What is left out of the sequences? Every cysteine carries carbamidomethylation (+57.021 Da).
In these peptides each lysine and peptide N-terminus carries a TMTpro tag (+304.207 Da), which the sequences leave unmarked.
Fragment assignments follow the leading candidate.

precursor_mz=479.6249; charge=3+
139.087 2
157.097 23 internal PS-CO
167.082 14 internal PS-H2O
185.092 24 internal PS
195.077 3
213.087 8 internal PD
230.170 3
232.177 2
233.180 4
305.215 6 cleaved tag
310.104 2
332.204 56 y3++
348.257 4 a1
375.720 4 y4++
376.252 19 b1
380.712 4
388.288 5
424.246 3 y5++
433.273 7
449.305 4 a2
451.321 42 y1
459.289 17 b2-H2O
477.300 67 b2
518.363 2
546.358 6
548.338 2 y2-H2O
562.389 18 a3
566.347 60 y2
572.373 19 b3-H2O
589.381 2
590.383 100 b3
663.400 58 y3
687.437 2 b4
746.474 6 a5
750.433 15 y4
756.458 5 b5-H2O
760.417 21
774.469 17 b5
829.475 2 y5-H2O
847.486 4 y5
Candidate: ATLPSPDK
Probability: 0.99
Chemical formula: C52[13C]14H111N11[15N]4O19
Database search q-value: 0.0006
Taxon: Mus musculus
Stretches of unproven order: none

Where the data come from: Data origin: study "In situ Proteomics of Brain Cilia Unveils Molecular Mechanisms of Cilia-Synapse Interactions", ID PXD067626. Sample organism: Mus musculus. Sample conditions: extract: streptavidin-enriched biotinylated proteins; fraction: fraction 6. Protease for the digest: trypsin. The fragmentation method was HCD.